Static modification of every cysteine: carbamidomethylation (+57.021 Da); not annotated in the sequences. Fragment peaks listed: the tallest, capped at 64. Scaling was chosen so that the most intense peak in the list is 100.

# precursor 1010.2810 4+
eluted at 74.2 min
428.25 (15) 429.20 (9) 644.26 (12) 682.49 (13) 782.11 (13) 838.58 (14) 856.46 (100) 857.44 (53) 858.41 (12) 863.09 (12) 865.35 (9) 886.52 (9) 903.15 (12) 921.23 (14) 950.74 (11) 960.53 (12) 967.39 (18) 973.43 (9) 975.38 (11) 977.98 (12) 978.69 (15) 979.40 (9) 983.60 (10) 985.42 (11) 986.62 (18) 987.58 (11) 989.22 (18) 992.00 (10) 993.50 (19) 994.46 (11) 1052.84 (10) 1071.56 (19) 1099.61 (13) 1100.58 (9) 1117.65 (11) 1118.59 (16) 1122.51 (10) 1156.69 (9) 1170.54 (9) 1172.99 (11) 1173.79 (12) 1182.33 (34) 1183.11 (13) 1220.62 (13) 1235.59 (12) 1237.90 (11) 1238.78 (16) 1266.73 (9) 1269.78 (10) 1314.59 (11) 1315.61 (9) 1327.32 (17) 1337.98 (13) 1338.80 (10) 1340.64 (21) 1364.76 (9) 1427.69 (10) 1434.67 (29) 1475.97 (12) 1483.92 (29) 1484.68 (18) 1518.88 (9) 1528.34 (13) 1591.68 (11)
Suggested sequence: KLHDEEIQELQAQIQEQHVQIDVDVSKPDLTAALR as its M+1 isotope (very likely)
PTMs: none
Monoisotopic mass: 4036.0865 Da
Explained intensity: 46%
Cleavages seen: 15 of 34
Measured neutral mass: 4037.095 Da (M+1 peak)
Stretches of unproven order: K1-I7, Q13-Q15, E16-Q17, V19-I21, V23-D24, S26-K27, P28-D29, L30-R35
Matched peaks: [(644.26, "y6+"), (856.46, "y8+ +PD"), (1071.56, "y10+ +SK"), (1170.54, "y11+ +V"), (989.22, "y18++"), (1117.65, "y20++ +EQ"), (1337.98, "y24++"), (865.35, "b7+"), (993.50, "b8+ +Q"), (1122.51, "b9+ +E"), (1235.59, "b10+ +L"), (682.49, "b11++ +Q"), (1434.67, "b12+ +A"), (1099.61, "b18++"), (1269.78, "b21++ +VQI"), (1327.32, "b22++ +D"), (1483.92, "b25++ +VDV"), (1591.68, "b27++ +SK"), (975.38, "b8-H2O+"), (838.58, "b14++ or y8-H2O+"), (857.44, "y8+ 13C"), (994.46, "b8+ 13C")]

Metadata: Source species: Mus musculus. The sample: material: aortic arch; genotype: Ldlr knockout; medium: high-fat diet; time: 15 weeks of treatment; treatment: control antisense oligonucleotide (ASO-CT). The digestion used trypsin. Data were collected with CID fragmentation on Orbitrap Fusion Lumos. MS2 resolution: low (0.5 m/z tolerance).